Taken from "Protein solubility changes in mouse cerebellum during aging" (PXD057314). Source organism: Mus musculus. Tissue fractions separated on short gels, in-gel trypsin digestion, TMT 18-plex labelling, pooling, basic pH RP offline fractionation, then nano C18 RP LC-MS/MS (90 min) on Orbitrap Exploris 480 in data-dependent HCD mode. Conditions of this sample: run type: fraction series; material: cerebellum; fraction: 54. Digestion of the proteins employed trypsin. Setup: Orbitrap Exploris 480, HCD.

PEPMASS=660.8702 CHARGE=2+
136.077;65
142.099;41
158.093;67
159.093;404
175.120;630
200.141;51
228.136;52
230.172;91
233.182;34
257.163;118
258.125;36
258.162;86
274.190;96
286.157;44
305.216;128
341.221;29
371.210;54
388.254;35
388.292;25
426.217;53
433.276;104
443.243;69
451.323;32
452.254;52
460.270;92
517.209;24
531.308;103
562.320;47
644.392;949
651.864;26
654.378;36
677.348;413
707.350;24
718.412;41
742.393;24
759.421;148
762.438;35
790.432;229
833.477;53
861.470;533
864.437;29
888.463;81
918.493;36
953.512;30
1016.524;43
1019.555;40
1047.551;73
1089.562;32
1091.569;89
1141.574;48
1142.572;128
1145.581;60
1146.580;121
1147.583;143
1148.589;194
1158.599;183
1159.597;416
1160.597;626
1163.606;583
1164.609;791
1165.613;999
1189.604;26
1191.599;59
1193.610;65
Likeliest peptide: [+304.2071]-QEDLAWVR (confidence 0.99)
Mods: a TMTpro tag on the N-terminus | Chemical formula: C53[13C]7H94N14[15N]2O17 | Calculated mass: 1319.7158 Da | From protein: Centrosomal protein of 170 kDa protein B (Cep170b, Q80U49) | Residues: 764-771 | Organism: Mus musculus | Measured neutral mass: 1319.726 Da
Fragment ions: 175.120 y1 +R, 274.190 y2 +V, 460.270 y3 +W, 531.308 y4 +A, 644.392 y5 +L, 759.421 y6 +D, 888.463 y7 +E, 433.276 b1 +[+304.2071]-Q, 562.320 b2 +E, 677.348 b3 +D, 790.432 b4 +L, 861.470 b5 +A, 1047.551 b6 +W, 158.093 y1-NH3, 257.163 y2-NH3, 443.243 y3-NH3, 742.393 y6-NH3, 371.210 y6-H2O 2+, 762.438 a4, 833.477 a5, 1019.555 a6, 651.864 precursor-H2O 2+, 258.125 internal AW, 258.162 internal WV-CO, 286.157 internal WV, 159.093 W immonium, 305.216 tag ion